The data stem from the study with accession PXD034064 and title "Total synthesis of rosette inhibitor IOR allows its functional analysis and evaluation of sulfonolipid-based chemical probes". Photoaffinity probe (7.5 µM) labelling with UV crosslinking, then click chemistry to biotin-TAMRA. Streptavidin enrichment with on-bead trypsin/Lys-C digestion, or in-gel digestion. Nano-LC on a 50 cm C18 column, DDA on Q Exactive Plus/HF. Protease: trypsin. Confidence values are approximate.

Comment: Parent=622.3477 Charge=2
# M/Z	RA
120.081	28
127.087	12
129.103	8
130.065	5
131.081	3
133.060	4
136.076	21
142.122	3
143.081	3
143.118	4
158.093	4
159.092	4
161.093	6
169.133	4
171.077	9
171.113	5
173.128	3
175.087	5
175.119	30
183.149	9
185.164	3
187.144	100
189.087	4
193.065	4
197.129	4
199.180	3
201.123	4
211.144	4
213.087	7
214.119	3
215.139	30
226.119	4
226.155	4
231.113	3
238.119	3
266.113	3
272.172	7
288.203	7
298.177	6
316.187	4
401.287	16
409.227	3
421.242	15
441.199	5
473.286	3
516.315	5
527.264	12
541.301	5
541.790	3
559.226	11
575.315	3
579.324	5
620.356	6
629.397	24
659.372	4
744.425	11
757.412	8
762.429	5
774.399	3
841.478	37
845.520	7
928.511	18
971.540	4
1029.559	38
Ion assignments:
y1-NH3 158.093
int TS-CO 161.093
int TS-H2O 171.077
y1 175.119
a2 187.144
int TS 189.087
b2-H2O 197.129
int PD 213.087
b2 215.139
y2 288.203
b3-H2O 298.177
b3 316.187
y3 401.287
y7 2+ 421.242
int PDLD 441.199
y4 516.315
y5 629.397
y6 744.425
y7 841.478
y8 928.511
y9 1029.559
Ranked matches:
- TLTSPDLDLLR (99%)
Formula: C54H94N14O19 | Mass error: -0.9 ppm | Share of listed intensity explained: 60% | Cleavages seen: 9 of 10 | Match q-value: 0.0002 | Protein match: VWFA domain-containing protein (PTSG_08056, F2UHV6) | Residues: 80-90 | Organism: Salpingoeca rosetta | Measured neutral mass: 1242.681 Da